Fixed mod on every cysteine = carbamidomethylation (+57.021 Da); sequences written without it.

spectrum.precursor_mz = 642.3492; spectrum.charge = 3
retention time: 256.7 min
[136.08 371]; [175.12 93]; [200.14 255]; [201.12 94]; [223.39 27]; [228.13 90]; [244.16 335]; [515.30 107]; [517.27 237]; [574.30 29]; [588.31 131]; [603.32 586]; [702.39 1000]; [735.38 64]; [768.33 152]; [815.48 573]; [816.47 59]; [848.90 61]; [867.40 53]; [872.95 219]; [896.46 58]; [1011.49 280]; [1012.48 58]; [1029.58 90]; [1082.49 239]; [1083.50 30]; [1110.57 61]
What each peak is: 244.16 is y2, 603.32 is b5, 702.39 is b6, 815.48 is b7, 896.46 is y7, 1011.49 is y8, 1029.58 is b9, 1110.57 is y9
Ranked matches: {"RFDLAVLVDCLEHLPK": 0.90}
PTMs: only the fixed ones; Chemical formula: C87H141N23O24S; Share of listed intensity explained: 56%; Bond coverage: 6 of 15; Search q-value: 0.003; From protein: Uncharacterized protein (PP_1120, Q88NT4); Precursor neutral mass: 1924.026 Da; Residues the ladder does not order: R1-A5, C10-L14, P15-K16

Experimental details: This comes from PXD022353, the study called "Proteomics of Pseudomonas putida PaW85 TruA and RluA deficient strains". The sample was sourced from Pseudomonas putida KT2440. Experimental condition: strain: PaW85 (KT2440 isogenic); material: whole cells; genotype: wild type; medium: M9 glucose + casamino acids; time: mid-log phase. Digestion protease: trypsin. These spectra were measured on LTQ Orbitrap XL.